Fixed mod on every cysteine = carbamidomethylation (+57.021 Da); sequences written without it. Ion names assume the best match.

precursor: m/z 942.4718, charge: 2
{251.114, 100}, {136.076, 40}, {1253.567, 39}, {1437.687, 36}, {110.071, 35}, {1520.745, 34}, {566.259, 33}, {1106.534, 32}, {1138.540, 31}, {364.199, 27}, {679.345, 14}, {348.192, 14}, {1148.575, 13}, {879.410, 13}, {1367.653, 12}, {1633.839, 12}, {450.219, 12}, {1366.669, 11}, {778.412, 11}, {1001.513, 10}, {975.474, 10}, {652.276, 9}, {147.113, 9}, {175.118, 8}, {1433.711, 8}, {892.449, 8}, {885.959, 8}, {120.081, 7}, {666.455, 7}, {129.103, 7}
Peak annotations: 147.113 (y1 +K), 450.219 (y4 +SSE), 652.276 (y6 +SD), 879.410 (y8 +NL), 1106.534 (y10 +NL), 1433.711 (y13 +DLV), 1520.745 (y14 +S), 1633.839 (y15 +L), 885.959 (y16++ +H), 251.114 (b2 +[Acetyl]-AH), 364.199 (b3 +L), 566.259 (b5 +SD), 679.345 (b6 +L), 778.412 (b7 +V), 892.449 (b8 +N), 129.103 (y1-H2O), 975.474 (y9-NH3), 110.071 (imm H)
Call: [Acetyl]-AHLSDLVNLNLSDSSEK, 0.99
Modified residues: acetylation on the N-terminus
Calculated mass: 1882.9272 Da
Precursor error: +1.0 ppm
Share of listed intensity explained: 62%
Cleavages seen: 12 of 16
Protein: Glutamine synthetase (gts1, A0A3Q7FXP7)
Location: 2-18
Protein's organism: Solanum lycopersicum
Neutral mass: 1882.929 Da

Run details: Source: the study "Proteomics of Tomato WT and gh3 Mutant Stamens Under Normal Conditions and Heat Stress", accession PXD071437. Species of origin: Solanum lycopersicum. Sample details: strain: Micro-Tom; material: stamens from 10 mm floral buds. The digestion used trypsin. MS instrument: Q Exactive.